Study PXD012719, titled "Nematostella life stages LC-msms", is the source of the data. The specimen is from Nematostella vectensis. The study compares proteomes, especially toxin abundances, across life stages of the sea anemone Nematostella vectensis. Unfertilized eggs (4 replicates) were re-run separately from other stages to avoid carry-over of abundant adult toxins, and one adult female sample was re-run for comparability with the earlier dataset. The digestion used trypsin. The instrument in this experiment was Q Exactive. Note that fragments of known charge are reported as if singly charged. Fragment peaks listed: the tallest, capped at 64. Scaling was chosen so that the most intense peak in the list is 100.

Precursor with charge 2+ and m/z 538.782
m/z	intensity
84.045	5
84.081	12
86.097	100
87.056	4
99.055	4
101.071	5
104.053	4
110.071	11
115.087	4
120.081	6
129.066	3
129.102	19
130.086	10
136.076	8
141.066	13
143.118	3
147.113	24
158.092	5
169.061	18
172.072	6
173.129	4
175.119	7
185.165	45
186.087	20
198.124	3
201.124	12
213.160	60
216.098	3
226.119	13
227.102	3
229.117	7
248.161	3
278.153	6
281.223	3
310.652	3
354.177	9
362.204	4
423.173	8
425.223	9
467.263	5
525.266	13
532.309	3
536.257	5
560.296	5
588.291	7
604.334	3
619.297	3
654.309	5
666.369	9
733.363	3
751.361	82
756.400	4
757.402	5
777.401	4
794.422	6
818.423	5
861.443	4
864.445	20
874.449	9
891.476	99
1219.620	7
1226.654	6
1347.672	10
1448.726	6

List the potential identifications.
ANPQQLFMK (0.99)

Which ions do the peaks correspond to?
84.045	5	Imm-Q-NH3
84.081	12	Imm-K-NH3
86.097	100	Imm-L/I
87.056	4	Imm-N
99.055	4	unknown
101.071	5	Imm-Q
104.053	4	Imm-M
110.071	11	unknown
115.087	4	unknown
120.081	6	Imm-F
129.066	3	unknown
129.102	19	y1-H2O
130.086	10	y1-NH3
136.076	8	unknown
141.066	13	unknown
143.118	3	unknown
147.113	24	y1
158.092	5	a2
169.061	18	b2-NH3
172.072	6	unknown
173.129	4	unknown
175.119	7	unknown
185.165	45	unknown
186.087	20	b2
198.124	3	int(PQ-CO)
201.124	12	unknown
213.160	60	unknown
216.098	3	unknown
226.119	13	int(PQ)
227.102	3	unknown
229.117	7	unknown
248.161	3	unknown
278.153	6	y2
281.223	3	unknown
310.652	3	unknown
354.177	9	int(PQQ)
362.204	4	unknown
423.173	8	unknown
425.223	9	y3
467.263	5	int(PQQL)
525.266	13	unknown
532.309	3	unknown
536.257	5	unknown
560.296	5	unknown
588.291	7	unknown
604.334	3	unknown
619.297	3	unknown
654.309	5	unknown
666.369	9	y5
733.363	3	unknown
751.361	82	unknown
756.400	4	unknown
757.402	5	unknown
777.401	4	y6-NH3
794.422	6	y6
818.423	5	unknown
861.443	4	unknown
864.445	20	unknown
874.449	9	y7-NH3
891.476	99	y7
1219.620	7	unknown
1226.654	6	unknown
1347.672	10	unknown
1448.726	6	unknown

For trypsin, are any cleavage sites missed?
Missed cleavages: none.